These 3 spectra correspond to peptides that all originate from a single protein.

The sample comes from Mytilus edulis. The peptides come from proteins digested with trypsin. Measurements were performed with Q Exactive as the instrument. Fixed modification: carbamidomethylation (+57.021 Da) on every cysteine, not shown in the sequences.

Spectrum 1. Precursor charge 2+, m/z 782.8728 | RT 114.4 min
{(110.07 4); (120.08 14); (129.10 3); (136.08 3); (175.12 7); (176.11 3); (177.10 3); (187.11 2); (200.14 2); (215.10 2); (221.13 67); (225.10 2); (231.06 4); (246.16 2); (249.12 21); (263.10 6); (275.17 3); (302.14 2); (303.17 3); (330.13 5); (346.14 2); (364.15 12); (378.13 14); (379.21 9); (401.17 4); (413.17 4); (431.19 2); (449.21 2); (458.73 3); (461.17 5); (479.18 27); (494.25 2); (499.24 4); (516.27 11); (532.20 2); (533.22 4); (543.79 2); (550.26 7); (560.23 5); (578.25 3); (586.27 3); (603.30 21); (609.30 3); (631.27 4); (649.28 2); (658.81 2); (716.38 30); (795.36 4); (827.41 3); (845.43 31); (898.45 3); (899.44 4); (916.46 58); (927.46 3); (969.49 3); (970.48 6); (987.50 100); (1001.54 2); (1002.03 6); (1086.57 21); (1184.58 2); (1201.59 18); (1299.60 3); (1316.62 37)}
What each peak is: 175.12 y1 +R; 379.21 y3 +GF; 516.27 y4 +H; 603.30 y5 +S; 716.38 y6 +L; 845.43 y7 +E; 916.46 y8 +A; 458.73 y8^2+; 987.50 y9 +A; 494.25 y9^2+; 1086.57 y10 +V; 543.79 y10^2+; 1201.59 y11 +D; 1316.62 y12 +D; 658.81 y12^2+; 249.12 b2 +TF; 364.15 b3 +D; 479.18 b4 +D; 578.25 b5 +V; 649.28 b6 +A; 499.24 y4-17; 586.27 y5-17; 827.41 y7-18; 898.45 y8-18; 899.44 y8-17; 969.49 y9-18; 970.48 y9-17; 1184.58 y11-17; 1299.60 y12-17; 346.14 b3-18; 461.17 b4-18; 560.23 b5-18; 631.27 b6-18; 221.13 a2; 187.11 int(DV-28); 215.10 int(DV); 225.10 int(SH); 231.06 int(DD); 263.10 int(FD); 330.13 int(DDV); 378.13 int(FDD); 401.17 int(DDVA); 110.07 imm. H; 120.08 imm. F
Potential peptides:
1. TFDDVAAELSHGFR: 0.99

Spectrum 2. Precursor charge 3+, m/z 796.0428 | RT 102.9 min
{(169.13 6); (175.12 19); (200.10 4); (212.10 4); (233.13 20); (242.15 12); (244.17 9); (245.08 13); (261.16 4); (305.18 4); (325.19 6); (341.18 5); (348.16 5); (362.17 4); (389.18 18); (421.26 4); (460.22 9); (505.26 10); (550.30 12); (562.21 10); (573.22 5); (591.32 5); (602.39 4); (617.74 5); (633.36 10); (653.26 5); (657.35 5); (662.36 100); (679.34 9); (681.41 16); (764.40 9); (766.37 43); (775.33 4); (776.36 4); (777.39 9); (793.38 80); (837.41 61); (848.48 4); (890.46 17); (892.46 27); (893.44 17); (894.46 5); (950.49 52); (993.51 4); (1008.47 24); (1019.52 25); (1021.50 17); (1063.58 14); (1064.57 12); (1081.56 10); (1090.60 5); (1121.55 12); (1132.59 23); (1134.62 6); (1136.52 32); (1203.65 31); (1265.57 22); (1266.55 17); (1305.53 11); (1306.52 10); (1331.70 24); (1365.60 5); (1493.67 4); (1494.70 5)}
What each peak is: 305.18 y3 +ASK; 505.26 y5 +AE; 633.36 y6 +K; 764.40 y7 +M; 893.44 y8 +E; 1008.47 y9 +D; 1121.55 y10 +L; 591.32 b5; 793.38 b7 +SD; 892.46 b8 +V; 1021.50 b9 +E; 1136.52 b10 +D; 1265.57 b11 +E; 1493.67 b13 +LD; 776.36 b7-17; 389.18 int(EMK); 460.22 int(EMKA)
Potential peptides:
1. RLTGYSDVEDELDEMKAEASK: 0.99

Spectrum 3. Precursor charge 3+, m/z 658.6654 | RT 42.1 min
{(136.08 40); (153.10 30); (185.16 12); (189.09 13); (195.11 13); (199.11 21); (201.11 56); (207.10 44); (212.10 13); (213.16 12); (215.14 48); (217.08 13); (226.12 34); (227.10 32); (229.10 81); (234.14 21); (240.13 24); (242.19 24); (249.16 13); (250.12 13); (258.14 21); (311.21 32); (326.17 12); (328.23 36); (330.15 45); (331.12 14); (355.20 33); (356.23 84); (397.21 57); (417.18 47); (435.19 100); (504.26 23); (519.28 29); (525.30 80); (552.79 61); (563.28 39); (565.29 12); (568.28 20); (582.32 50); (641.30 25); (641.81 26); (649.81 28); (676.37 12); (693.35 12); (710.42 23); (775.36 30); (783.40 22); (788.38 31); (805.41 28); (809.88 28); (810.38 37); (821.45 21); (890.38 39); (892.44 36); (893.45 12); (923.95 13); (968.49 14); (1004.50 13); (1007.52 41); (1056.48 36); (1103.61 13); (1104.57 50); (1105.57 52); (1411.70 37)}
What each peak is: 207.10 y2 +TS; 435.19 y4 +PM; 563.28 y5 +K; 676.37 y6 +L; 805.41 y7 +E; 892.44 y8 +S; 809.88 y14^2+; 356.23 b4; 582.32 b6 +PE; 710.42 b7 +K; 968.49 b9 +EE; 649.81 b12^2+ +NSE; 1411.70 b13 +L; 189.09 y2-18; 417.18 y4-18; 788.38 y7-17; 226.12 b3-17; 565.29 b6-17; 821.45 b8-18; 641.30 b12-17^2+; 328.23 a4; 330.15 int(PMT); 331.12 int(ENS); 355.20 int(PEK); 397.21 int(GLPE); 641.81 b12-17^2+ isotope; 810.38 y14^2+ isotope
Potential peptides:
1. KGGLPEKEENSELKPMTS: 0.99

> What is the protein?
Major facilitator superfamily (MFS) profile domain-containing protein (MEDL_19721, A0A8S3REW9).

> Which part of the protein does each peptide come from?
RLTGYSDVEDELDEMKAEASK (278-298), TFDDVAAELSHGFR (515-528), KGGLPEKEENSELKPMTS (533-550).

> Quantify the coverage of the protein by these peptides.
10% of the protein: 53 of 550 residues.